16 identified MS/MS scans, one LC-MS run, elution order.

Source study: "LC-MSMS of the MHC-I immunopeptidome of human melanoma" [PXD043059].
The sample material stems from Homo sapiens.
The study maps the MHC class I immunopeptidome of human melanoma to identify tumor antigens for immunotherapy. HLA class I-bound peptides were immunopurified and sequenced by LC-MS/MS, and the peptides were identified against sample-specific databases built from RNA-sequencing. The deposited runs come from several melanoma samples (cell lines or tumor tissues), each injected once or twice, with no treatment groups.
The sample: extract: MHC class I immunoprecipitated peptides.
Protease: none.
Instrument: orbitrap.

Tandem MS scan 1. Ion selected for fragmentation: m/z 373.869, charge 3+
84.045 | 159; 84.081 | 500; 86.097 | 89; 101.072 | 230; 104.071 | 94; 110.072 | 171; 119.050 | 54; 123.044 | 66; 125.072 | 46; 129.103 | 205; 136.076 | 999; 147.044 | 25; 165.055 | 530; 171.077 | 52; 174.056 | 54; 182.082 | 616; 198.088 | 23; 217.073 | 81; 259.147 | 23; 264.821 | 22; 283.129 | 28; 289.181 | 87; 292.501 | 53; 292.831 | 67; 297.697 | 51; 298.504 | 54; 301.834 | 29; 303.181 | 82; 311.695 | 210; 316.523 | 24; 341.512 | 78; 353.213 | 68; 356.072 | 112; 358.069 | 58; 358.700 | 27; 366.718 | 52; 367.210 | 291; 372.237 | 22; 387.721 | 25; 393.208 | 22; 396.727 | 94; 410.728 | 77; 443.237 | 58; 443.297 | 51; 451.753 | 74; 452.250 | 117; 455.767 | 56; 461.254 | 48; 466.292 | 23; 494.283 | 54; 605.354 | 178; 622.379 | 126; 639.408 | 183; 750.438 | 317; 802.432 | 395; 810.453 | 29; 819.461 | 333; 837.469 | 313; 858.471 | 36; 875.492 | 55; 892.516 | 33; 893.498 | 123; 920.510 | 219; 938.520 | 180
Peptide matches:
* KSRIHQSTY (prob. 0.99)
Monoisotopic mass: 1118.5833 Da | Explained intensity: 61% | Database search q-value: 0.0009
Peak labels: y1 = 182.082, y2 = 283.129, b3 = 372.237, b5 = 622.379, b5++ = 311.695, b6 = 750.438, b7 = 837.469, b8 = 938.520, b5-NH3 = 605.354, b5-NH3++ = 303.181, b6-H2O++ = 366.718, b6-NH3++ = 367.210, b7-H2O = 819.461, b7-NH3++ = 410.728, b8-H2O = 920.510, b8-NH3++ = 461.254, internal SRIH = 494.283, Q-NH3 immonium = 84.045, K-NH3 immonium = 84.081, L/I immonium = 86.097, Q immonium = 101.072, H immonium = 110.072, Y immonium = 136.076

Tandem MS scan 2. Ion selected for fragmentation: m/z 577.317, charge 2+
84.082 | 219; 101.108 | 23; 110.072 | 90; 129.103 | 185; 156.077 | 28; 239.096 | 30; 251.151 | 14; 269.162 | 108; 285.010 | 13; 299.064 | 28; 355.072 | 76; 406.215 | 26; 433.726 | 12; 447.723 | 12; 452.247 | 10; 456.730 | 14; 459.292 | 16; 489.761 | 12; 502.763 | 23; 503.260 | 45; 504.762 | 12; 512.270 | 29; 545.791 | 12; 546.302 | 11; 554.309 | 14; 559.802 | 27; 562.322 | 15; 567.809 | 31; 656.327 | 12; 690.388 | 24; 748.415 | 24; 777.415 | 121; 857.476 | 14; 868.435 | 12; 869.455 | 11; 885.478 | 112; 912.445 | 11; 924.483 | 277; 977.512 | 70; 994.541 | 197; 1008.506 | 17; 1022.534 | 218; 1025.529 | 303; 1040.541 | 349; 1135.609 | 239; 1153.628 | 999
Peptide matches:
* KTFSQRHHL (prob. 0.99)
Monoisotopic mass: 1152.6152 Da | Explained intensity: 70% | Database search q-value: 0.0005
Peak labels: y2 = 269.162, y3 = 406.215, y4 = 562.322, y5 = 690.388, y6 = 777.415, y7 = 924.483, y8 = 1025.529, b6 = 748.415, b7 = 885.478, b8 = 1022.534, y2-H2O = 251.151, y8-NH3 = 1008.506, y8-NH3++ = 504.762, b7-NH3 = 868.435, b8-H2O++ = 502.763, b8-NH3++ = 503.260, a1 = 101.108, a7 = 857.476, a8 = 994.541, precursor = 1153.628, K-NH3 immonium = 84.082, H immonium = 110.072

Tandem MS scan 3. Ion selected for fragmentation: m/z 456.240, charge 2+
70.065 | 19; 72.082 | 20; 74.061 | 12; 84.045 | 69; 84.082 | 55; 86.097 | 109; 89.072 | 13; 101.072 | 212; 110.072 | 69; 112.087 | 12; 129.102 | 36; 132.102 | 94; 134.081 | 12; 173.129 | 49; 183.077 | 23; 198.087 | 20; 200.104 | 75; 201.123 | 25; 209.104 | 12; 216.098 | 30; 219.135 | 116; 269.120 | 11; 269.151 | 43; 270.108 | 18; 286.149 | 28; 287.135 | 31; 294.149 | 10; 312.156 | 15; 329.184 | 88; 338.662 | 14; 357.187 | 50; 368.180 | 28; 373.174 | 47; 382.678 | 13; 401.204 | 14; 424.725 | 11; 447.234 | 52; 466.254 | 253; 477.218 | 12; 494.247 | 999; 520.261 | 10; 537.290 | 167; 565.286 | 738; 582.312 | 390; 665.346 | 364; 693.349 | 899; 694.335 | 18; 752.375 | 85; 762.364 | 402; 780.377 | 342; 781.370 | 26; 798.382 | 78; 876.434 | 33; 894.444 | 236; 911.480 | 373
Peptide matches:
* REAHAQSI (prob. 0.99)
Monoisotopic mass: 910.4621 Da | Explained intensity: 76% | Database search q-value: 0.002
Peak labels: y1 = 132.102, y2 = 219.135, b2 = 286.149, b3 = 357.187, b4 = 494.247, b5 = 565.286, b6 = 693.349, b7 = 780.377, y2-H2O = 201.123, y3-H2O = 329.184, y4-NH3 = 401.204, b4-NH3 = 477.218, b6-NH3++ = 338.662, b7-H2O = 762.364, a4 = 466.254, a5 = 537.290, a6 = 665.346, precursor-H2O++ = 447.234, internal QS-H2O = 198.087, internal AQ = 200.104, internal AH = 209.104, internal QS = 216.098, internal AQS = 287.135, E-H2O immonium = 84.045, L/I immonium = 86.097, Q immonium = 101.072, H immonium = 110.072, R-NH3 immonium = 112.087

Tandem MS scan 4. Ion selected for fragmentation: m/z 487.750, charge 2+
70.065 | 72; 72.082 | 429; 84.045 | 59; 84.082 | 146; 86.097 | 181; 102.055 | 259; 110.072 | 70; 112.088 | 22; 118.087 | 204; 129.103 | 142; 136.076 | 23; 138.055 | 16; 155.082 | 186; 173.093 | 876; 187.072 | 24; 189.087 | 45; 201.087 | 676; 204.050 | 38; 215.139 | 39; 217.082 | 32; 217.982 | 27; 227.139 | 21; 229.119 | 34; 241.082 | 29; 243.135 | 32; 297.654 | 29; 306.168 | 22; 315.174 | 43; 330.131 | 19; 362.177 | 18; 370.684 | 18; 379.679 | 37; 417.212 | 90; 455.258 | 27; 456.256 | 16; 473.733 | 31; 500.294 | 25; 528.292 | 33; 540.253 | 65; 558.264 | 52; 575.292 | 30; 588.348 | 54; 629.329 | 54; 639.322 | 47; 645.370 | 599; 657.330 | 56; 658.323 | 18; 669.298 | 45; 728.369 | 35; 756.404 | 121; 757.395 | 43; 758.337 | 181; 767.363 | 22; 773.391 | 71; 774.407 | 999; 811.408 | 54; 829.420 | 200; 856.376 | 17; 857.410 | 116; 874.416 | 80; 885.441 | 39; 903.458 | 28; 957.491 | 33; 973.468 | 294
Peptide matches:
* AEEGTRNVV (prob. 0.99)
Monoisotopic mass: 973.4829 Da | Explained intensity: 67% | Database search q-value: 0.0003
Peak labels: y1 = 118.087, y5 = 588.348, y6 = 645.370, y7 = 774.407, y8 = 903.458, b2 = 201.087, b3 = 330.131, b7 = 758.337, b7++ = 379.679, b8 = 857.410, y7-H2O = 756.404, y7-NH3 = 757.395, y8-H2O = 885.441, a2 = 173.093, a8 = 829.420, internal EG = 187.072, V immonium = 72.082, E-H2O immonium = 84.045, E immonium = 102.055, R-NH3 immonium = 112.088

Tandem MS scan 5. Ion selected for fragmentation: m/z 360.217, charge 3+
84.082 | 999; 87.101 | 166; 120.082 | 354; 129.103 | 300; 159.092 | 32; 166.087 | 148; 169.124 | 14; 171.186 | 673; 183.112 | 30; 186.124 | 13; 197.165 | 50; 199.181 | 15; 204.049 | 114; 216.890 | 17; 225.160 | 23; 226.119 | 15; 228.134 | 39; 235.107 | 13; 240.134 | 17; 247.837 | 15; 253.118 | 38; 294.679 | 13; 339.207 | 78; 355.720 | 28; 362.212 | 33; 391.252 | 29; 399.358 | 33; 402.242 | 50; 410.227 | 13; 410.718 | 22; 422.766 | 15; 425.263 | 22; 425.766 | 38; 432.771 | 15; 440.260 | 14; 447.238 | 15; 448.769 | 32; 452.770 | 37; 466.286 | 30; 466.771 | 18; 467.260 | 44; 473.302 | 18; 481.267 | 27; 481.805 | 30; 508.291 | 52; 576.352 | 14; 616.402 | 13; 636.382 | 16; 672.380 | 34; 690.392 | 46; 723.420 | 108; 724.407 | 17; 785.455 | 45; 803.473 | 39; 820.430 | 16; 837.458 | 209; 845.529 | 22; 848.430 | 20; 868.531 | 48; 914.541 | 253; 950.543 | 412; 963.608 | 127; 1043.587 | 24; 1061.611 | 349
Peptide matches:
* KLNSKRVSF (prob. 0.99)
Monoisotopic mass: 1077.6295 Da | Explained intensity: 47% | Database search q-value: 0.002
Peak labels: y1 = 166.087, y2 = 253.118, y4 = 508.291, y5 = 636.382, y6 = 723.420, y6++ = 362.212, y7 = 837.458, y8 = 950.543, y2-H2O = 235.107, y7-NH3 = 820.430, y7-H2O++ = 410.227, y7-NH3++ = 410.718, y8-H2O++ = 466.771, y8-NH3++ = 467.260, b2-NH3 = 225.160, b3-NH3 = 339.207, b6-NH3++ = 355.720, b8-NH3++ = 448.769, K-NH3 immonium = 84.082, F immonium = 120.082

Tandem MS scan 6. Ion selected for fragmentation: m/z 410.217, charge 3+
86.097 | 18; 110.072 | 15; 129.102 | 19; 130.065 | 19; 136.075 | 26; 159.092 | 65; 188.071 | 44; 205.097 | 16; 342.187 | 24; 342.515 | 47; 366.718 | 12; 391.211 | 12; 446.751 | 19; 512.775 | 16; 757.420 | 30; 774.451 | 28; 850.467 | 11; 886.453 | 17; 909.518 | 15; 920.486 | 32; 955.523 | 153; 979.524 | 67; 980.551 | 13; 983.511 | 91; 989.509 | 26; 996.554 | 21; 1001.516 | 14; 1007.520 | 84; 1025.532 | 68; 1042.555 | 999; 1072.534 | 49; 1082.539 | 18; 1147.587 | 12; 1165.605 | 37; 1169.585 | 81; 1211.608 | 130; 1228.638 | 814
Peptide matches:
* RAYARRYSW (prob. 0.90)
Monoisotopic mass: 1227.6261 Da | Explained intensity: 37% | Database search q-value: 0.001
Peak labels: y1 = 205.097, y8 = 1072.534, b3 = 391.211, b6 = 774.451, b8++ = 512.775, b6-NH3 = 757.420, b7-NH3 = 920.486, b8-NH3 = 1007.520, precursor = 1228.638, Y immonium = 136.075, W immonium = 159.092

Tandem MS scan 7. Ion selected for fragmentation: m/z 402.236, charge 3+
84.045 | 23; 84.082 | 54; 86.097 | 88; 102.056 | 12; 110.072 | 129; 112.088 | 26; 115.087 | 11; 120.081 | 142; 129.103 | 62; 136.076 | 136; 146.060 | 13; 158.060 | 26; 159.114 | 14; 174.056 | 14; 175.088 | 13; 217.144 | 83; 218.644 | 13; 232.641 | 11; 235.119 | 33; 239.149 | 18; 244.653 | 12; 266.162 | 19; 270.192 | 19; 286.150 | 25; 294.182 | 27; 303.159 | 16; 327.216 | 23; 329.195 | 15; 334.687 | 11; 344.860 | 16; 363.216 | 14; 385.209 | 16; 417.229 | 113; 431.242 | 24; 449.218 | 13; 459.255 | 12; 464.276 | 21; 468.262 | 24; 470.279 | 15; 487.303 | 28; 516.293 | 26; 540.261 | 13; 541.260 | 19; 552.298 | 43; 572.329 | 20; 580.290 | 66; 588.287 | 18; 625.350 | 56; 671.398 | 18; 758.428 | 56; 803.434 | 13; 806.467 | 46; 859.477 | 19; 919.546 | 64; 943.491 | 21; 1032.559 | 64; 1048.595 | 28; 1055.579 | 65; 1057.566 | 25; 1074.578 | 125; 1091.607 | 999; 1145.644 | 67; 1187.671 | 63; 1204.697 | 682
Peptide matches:
* REYRLQARI (prob. 0.90)
Monoisotopic mass: 1203.6836 Da | Explained intensity: 32% | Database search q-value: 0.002
Peak labels: y4 = 487.303, y7 = 919.546, y8 = 1048.595, b2 = 286.150, b3 = 449.218, b4++ = 303.159, b7++ = 459.255, y2-H2O = 270.192, y4-NH3 = 470.279, y8-NH3++ = 516.293, b4-NH3 = 588.287, b8-H2O = 1055.579, precursor = 1204.697, E-H2O immonium = 84.045, L/I immonium = 86.097, E immonium = 102.056, R-NH3 immonium = 112.088, Y immonium = 136.076

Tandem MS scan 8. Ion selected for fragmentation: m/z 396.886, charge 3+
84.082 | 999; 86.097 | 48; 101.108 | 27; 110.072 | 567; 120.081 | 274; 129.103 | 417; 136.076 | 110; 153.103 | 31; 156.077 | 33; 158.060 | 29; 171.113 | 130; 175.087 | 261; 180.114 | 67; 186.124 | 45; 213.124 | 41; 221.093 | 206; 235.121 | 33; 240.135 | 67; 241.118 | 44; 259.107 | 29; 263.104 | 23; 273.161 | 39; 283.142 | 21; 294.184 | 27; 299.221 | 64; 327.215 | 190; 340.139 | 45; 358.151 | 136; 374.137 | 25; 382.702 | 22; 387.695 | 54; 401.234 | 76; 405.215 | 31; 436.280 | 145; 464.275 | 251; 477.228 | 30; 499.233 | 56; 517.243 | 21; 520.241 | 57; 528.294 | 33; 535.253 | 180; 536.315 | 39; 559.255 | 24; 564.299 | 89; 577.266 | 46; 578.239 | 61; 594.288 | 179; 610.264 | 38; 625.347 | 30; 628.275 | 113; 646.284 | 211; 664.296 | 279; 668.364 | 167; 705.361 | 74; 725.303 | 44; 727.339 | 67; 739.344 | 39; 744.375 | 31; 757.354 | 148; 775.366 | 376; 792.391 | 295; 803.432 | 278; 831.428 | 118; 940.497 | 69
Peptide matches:
* RLMYPPHKF (prob. 0.85)
Monoisotopic mass: 1187.6274 Da | Explained intensity: 29% | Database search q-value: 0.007
Peak labels: y2 = 294.184, y4 = 528.294, y5 = 625.347, b3 = 401.234, b4 = 564.299, K-NH3 immonium = 84.082, L/I immonium = 86.097, K immonium = 101.108, H immonium = 110.072, F immonium = 120.081, Y immonium = 136.076

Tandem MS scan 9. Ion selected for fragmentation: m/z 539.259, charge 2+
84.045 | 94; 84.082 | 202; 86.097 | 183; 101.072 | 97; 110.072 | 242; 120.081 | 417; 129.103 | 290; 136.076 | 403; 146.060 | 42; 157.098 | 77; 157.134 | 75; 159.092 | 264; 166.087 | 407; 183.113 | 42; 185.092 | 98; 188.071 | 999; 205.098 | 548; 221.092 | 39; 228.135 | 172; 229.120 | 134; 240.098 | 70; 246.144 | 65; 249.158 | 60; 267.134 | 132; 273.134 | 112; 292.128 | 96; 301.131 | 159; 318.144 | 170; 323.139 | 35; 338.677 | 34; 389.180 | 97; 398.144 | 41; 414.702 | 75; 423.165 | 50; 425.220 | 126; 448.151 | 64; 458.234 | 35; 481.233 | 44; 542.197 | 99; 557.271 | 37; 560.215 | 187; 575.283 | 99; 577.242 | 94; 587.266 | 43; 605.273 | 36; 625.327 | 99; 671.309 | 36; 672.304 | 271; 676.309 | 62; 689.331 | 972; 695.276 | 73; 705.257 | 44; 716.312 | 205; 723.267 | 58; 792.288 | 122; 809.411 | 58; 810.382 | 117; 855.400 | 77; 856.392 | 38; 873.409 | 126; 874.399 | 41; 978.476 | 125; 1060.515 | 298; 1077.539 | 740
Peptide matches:
* KIM[+15.9949]ADNPSW (prob. 0.99)
Monoisotopic mass: 1076.4961 Da | Explained intensity: 31% | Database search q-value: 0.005
Peak labels: y1 = 205.098, y2 = 292.128, y3 = 389.180, b5 = 575.283, b6 = 689.331, b8 = 873.409, b5-H2O = 557.271, b6-CH4SO = 625.327, b6-H2O = 671.309, b6-NH3 = 672.304, b8-CH4SO = 809.411, b8-H2O = 855.400, internal M[+15.9949]ADN = 448.151, K-NH3 immonium = 84.082, L/I immonium = 86.097, W immonium = 159.092

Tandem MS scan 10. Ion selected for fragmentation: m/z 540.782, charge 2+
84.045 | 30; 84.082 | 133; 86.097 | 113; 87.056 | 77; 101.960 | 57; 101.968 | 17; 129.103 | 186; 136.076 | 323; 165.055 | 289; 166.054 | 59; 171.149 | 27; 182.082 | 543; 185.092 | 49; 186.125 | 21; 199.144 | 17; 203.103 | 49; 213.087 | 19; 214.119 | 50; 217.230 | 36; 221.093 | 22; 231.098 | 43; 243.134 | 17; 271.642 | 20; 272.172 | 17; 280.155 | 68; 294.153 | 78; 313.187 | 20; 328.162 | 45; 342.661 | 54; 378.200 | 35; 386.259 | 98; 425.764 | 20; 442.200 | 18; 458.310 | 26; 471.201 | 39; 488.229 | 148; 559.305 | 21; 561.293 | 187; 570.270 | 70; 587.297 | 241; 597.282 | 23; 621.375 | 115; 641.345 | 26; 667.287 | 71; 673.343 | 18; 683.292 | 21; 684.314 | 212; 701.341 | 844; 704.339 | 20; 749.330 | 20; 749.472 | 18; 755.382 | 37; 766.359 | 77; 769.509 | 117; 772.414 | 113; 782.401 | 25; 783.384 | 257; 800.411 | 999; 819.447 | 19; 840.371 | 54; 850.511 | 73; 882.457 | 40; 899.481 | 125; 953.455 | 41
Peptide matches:
* KMNNVNVVY (prob. 0.99)
Monoisotopic mass: 1079.5434 Da | Explained intensity: 67% | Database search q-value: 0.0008
Peak labels: y1 = 182.082, b4 = 488.229, b5 = 587.297, b5++ = 294.153, b6 = 701.341, b7 = 800.411, b8 = 899.481, b4-NH3 = 471.201, b5-NH3 = 570.270, b6-NH3 = 684.314, b6-NH3++ = 342.661, b7-H2O = 782.401, b7-NH3 = 783.384, b8-NH3 = 882.457, a5 = 559.305, a6 = 673.343, a7 = 772.414, internal VV-CO = 171.149, internal NV-CO = 186.125, internal VV = 199.144, internal NV = 214.119, internal VNV = 313.187, internal NNV = 328.162, K-NH3 immonium = 84.082, N immonium = 87.056, Y immonium = 136.076

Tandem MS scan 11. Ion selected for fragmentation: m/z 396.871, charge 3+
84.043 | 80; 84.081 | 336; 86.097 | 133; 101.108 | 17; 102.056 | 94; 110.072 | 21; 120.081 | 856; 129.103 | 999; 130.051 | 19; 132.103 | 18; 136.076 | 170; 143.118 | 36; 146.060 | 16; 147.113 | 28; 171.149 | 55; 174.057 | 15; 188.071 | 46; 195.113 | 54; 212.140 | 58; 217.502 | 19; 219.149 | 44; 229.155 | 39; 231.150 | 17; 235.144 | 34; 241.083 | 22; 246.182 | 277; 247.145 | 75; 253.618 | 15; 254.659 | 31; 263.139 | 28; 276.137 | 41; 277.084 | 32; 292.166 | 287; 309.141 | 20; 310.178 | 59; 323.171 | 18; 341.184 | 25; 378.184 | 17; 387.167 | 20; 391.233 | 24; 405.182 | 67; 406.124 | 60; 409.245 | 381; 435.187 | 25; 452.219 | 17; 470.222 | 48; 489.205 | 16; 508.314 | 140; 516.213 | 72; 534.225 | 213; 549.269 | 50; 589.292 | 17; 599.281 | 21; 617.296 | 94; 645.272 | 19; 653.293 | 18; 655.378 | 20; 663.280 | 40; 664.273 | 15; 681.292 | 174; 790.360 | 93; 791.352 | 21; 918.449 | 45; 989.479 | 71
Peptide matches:
* KM[+15.9949]EEFVYKV (prob. 0.99)
Monoisotopic mass: 1187.5896 Da | Explained intensity: 65% | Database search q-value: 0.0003
Peak labels: y2 = 246.182, y3 = 409.245, y4 = 508.314, y4++ = 254.659, y5 = 655.378, b2 = 276.137, b3 = 405.182, b4 = 534.225, b5 = 681.292, y2-NH3 = 229.155, y3-H2O = 391.233, b2-CH4SO = 212.140, b3-CH4SO = 341.184, b3-H2O = 387.167, b4-CH4SO = 470.222, b4-H2O = 516.213, b5-CH4SO = 617.296, b5-H2O = 663.280, b5-NH3 = 664.273, a1 = 101.108, a5 = 653.293, internal FV-CO = 219.149, internal VY-CO = 235.144, internal FV = 247.145, internal VY = 263.139, internal M[+15.9949]E = 277.084, internal YK = 292.166, E-H2O immonium = 84.043, K-NH3 immonium = 84.081, E immonium = 102.056, F immonium = 120.081, Y immonium = 136.076

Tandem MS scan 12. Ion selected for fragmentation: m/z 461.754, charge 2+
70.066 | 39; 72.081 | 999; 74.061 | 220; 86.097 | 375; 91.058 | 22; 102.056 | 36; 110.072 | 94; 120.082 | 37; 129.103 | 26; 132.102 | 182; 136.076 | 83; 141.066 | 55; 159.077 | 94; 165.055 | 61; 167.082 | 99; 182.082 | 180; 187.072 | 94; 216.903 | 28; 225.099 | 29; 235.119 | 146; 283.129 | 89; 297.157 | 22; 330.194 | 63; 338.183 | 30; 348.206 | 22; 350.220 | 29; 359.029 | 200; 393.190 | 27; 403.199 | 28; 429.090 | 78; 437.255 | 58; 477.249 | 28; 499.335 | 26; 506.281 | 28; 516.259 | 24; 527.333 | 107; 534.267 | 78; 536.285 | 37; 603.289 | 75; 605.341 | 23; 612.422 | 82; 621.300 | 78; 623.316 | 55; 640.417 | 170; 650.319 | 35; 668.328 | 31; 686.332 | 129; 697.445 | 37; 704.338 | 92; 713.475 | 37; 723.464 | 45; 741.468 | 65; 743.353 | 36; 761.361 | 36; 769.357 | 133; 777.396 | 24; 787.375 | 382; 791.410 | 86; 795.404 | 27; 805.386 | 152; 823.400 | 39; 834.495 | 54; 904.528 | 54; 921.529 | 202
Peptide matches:
* PHLEGSGIL (prob. 0.90)
* GEVLHSPAI (prob. 0.05)
Monoisotopic mass: 921.4920 Da | Explained intensity: 22%
Peak labels, taking the likeliest candidate: y1 = 132.102, b2 = 235.119, b3 = 348.206, b4 = 477.249, b5 = 534.267, b6 = 621.300, b8 = 791.410, b3-H2O = 330.194, b5-H2O = 516.259, b6-H2O = 603.289, P immonium = 70.066, L/I immonium = 86.097, E immonium = 102.056, H immonium = 110.072

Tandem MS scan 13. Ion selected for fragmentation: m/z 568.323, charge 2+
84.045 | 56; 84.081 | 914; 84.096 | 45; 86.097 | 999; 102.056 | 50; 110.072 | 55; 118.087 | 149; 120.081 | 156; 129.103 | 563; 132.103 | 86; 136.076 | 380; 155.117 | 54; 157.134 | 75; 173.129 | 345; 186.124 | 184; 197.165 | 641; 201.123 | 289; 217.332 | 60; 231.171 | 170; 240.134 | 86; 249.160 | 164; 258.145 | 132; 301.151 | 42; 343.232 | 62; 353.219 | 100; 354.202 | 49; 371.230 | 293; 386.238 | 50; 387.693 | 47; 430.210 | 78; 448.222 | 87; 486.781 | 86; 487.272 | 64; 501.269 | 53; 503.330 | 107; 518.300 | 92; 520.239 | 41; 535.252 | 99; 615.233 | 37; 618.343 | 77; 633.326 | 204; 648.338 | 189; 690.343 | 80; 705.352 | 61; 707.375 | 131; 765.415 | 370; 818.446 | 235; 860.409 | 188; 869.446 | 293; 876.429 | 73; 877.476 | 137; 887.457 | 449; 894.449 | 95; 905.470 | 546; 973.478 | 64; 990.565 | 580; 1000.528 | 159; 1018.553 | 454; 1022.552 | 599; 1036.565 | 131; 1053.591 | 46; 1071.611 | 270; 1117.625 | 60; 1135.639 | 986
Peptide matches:
* LKEFDGKSLV (prob. 0.99)
Monoisotopic mass: 1134.6285 Da | Explained intensity: 70% | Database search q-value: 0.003
Peak labels: y1 = 118.087, y2 = 231.171, y6 = 618.343, y7 = 765.415, y8 = 894.449, y9 = 1022.552, b3 = 371.230, b4 = 518.300, b5 = 633.326, b6 = 690.343, b7 = 818.446, b8 = 905.470, b9 = 1018.553, y8-H2O = 876.429, b3-H2O = 353.219, b3-NH3 = 354.202, b4-NH3 = 501.269, b8-H2O = 887.457, b9-H2O = 1000.528, a3 = 343.232, a8 = 877.476, a9 = 990.565, precursor = 1135.639, internal SL-CO = 173.129, internal GK = 186.124, internal SL = 201.123, internal KE-H2O = 240.134, internal KE = 258.145, internal DGK = 301.151, internal GKSL = 386.238, internal FDGK = 448.222, internal KEFD = 520.239, E-H2O immonium = 84.045, K-NH3 immonium = 84.081, L/I immonium = 86.097, E immonium = 102.056, F immonium = 120.081

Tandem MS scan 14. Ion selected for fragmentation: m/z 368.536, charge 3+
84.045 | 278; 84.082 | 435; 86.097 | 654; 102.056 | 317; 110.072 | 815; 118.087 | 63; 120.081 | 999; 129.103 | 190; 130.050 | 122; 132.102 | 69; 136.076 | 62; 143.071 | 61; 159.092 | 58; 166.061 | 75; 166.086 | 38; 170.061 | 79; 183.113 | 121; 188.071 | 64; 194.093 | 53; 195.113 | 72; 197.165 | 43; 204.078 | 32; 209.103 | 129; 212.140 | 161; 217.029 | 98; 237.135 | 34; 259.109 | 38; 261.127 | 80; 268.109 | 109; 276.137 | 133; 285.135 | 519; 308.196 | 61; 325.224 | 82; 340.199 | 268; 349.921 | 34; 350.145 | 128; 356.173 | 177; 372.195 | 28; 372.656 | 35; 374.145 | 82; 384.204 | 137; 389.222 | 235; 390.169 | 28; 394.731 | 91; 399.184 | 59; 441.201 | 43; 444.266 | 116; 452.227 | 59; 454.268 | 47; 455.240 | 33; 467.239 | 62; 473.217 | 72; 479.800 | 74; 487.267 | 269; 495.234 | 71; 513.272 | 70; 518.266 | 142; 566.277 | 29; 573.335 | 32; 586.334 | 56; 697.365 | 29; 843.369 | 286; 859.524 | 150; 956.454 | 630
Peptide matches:
* KM[+15.9949]LEVFHAI (prob. 0.99)
Monoisotopic mass: 1102.5845 Da | Explained intensity: 57% | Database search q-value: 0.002
Peak labels: y1 = 132.102, y3 = 340.199, y4 = 487.267, y5 = 586.334, b2 = 276.137, b3 = 389.222, b3++ = 195.113, b4 = 518.266, y6-H2O = 697.365, b2-CH4SO = 212.140, b2-NH3 = 259.109, b3-CH4SO = 325.224, b3-NH3 = 372.195, b4-CH4SO = 454.268, internal FHA = 356.173, internal VFH = 384.204, internal M[+15.9949]LE = 390.169, internal VFHA = 455.240, E-H2O immonium = 84.045, K-NH3 immonium = 84.082, L/I immonium = 86.097, E immonium = 102.056, H immonium = 110.072, F immonium = 120.081

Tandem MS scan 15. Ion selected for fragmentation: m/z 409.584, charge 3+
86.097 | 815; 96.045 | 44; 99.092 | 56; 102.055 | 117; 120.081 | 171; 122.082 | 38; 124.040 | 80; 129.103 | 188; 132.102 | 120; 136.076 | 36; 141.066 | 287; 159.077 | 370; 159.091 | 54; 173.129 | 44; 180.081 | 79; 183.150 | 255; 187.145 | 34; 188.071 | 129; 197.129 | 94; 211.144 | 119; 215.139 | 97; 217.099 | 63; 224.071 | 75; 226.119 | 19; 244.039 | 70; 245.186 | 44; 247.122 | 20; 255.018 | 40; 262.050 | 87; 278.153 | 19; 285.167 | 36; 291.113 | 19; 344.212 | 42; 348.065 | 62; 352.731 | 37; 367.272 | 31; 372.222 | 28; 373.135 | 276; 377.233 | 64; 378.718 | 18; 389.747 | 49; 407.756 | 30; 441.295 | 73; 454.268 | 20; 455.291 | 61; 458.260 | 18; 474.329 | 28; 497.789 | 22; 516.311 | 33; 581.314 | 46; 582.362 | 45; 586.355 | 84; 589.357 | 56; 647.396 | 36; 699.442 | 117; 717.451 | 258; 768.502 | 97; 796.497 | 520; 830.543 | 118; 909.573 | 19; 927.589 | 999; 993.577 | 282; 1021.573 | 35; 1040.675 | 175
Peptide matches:
* GEIPLKDKTLI (prob. 0.99)
Monoisotopic mass: 1225.7282 Da | Explained intensity: 53% | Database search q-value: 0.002
Peak labels: y1 = 132.102, y2 = 245.186, y4 = 474.329, y5 = 589.357, y6 = 717.451, y7 = 830.543, y8 = 927.589, y9 = 1040.675, y6-H2O = 699.442, y8-H2O = 909.573, y8-H2O++ = 455.291, a2 = 159.077, internal IP-CO = 183.150, internal TL-CO = 187.145, internal TL-H2O = 197.129, internal IP = 211.144, internal TL = 215.139, internal KDK = 372.222, internal PLKD = 454.268, internal DKTL = 458.260, internal PLKDK = 582.362, L/I immonium = 86.097, E immonium = 102.055

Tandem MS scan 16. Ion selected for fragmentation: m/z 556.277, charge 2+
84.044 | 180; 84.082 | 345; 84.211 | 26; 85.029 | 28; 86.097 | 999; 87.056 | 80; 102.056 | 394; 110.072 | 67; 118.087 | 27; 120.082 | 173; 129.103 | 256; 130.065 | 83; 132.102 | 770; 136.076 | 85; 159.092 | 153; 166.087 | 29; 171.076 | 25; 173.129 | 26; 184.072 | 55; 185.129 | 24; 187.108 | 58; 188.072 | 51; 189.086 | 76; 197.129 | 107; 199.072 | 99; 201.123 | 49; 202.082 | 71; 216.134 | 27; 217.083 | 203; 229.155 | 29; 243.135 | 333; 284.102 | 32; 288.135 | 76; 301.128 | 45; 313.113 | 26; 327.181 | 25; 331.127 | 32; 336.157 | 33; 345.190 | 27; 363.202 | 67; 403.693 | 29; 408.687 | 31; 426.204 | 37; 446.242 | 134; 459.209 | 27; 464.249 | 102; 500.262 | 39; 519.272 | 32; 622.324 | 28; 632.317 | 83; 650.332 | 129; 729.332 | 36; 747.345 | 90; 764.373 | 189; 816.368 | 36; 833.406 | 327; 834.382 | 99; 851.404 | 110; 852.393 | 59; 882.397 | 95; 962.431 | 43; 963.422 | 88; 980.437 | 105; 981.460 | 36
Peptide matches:
* KSFTWNSEL (prob. 0.99)
Monoisotopic mass: 1110.5346 Da | Explained intensity: 75% | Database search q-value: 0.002
Peak labels: y1 = 132.102, b2 = 216.134, b3 = 363.202, b4 = 464.249, b5 = 650.332, b6 = 764.373, b7 = 851.404, b7++ = 426.204, b8 = 980.437, y2-H2O = 243.135, b3-H2O = 345.190, b4-H2O = 446.242, b5-H2O = 632.317, b6-NH3 = 747.345, b7-NH3 = 834.382, b8-H2O = 962.431, b8-NH3 = 963.422, internal NS-H2O = 184.072, internal SE-CO = 189.086, internal SE-H2O = 199.072, internal NS = 202.082, internal SE = 217.083, internal TW = 288.135, internal WN = 301.128, internal NSE-H2O = 313.113, internal NSE = 331.127, internal SFT = 336.157, E-H2O immonium = 84.044, K-NH3 immonium = 84.082, L/I immonium = 86.097, N immonium = 87.056, E immonium = 102.056, F immonium = 120.082, W immonium = 159.092